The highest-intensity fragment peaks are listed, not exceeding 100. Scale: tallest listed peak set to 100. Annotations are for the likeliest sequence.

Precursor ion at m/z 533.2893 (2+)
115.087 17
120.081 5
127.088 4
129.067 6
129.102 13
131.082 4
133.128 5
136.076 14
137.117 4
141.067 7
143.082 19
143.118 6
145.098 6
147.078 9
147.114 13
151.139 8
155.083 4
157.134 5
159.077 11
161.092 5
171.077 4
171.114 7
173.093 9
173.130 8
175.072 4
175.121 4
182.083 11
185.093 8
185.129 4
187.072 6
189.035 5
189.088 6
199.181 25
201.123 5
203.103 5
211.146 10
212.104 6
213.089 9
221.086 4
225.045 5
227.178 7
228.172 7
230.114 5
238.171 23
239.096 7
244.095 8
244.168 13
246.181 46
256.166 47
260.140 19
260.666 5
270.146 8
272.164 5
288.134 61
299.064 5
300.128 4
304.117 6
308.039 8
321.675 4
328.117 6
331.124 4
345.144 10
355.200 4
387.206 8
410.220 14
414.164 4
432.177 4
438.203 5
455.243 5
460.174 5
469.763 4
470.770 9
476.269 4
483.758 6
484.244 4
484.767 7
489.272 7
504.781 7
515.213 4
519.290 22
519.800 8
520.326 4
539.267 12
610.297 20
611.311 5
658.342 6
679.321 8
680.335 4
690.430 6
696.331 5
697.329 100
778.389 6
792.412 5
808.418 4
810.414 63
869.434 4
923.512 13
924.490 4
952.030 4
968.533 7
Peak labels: 115.087 a2, 133.128 y1-H2O, 143.082 b2, 151.139 y1, 228.172 a3, 238.171 y2, 256.166 b3, 345.144 internal-SAEG, 410.220 y4, 539.267 y5, 610.297 y6, 679.321 y7-H2O, 697.329 y7, 792.412 y8-H2O, 810.414 y8, 923.512 y9
Peptide: AAIISAEGDSK[Label:2H(4)]
Confidence in the match: almost certain
Molecular formula: C44H72[2H]4N12O18; Monoisotopic mass: 1064.5652 Da; Share of listed intensity explained: 36%; Cleavages seen: 8 of 10; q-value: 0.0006; Order not shown by the fragments: G8-D9

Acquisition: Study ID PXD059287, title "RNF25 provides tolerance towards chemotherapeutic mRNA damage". The biological source of the sample is Homo sapiens. Sample details: strain: HAP1; material: cells; dose: 5 µM; time: 4 hours; extract: diGly (ubiquitin remnant) peptide enrichment. The digesting enzyme was trypsin. Spectra were acquired by HCD fragmentation; the instrument was Q Exactive Plus.